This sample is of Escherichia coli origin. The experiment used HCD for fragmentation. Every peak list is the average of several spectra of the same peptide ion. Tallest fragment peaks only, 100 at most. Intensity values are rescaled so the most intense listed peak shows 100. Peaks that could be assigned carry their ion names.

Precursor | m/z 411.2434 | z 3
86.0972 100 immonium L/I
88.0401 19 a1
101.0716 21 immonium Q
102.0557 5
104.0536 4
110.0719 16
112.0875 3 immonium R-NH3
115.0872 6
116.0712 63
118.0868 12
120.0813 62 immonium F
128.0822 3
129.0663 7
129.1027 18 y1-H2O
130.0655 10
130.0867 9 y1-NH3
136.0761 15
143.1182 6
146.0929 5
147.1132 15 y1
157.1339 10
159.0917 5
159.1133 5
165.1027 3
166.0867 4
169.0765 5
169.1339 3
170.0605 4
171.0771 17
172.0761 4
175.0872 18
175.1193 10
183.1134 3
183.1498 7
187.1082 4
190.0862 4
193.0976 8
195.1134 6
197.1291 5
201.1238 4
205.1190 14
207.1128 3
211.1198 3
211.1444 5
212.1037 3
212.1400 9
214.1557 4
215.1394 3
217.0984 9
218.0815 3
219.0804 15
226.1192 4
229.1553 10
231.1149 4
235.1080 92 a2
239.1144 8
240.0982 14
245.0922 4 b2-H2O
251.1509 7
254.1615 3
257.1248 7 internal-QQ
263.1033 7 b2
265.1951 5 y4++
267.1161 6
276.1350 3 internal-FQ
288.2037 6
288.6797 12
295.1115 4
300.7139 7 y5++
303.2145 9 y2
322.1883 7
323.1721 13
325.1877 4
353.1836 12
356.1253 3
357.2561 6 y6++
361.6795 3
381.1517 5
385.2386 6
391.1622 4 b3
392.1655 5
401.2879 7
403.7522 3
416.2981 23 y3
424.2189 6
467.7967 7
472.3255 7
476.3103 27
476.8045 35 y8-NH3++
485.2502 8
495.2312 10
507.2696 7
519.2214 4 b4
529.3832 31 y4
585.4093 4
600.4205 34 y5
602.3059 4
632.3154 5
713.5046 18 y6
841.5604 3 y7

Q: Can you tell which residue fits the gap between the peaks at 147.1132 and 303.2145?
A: The interval measures 156.1013 and matches arginine (R), residue mass 156.1011.

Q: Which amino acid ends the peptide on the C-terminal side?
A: Lysine, i.e. K.

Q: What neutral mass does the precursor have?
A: 1230.708 Da, i.e. (m/z − 1.00728) × 3.

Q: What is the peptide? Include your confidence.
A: DFQQLALIRK [very high]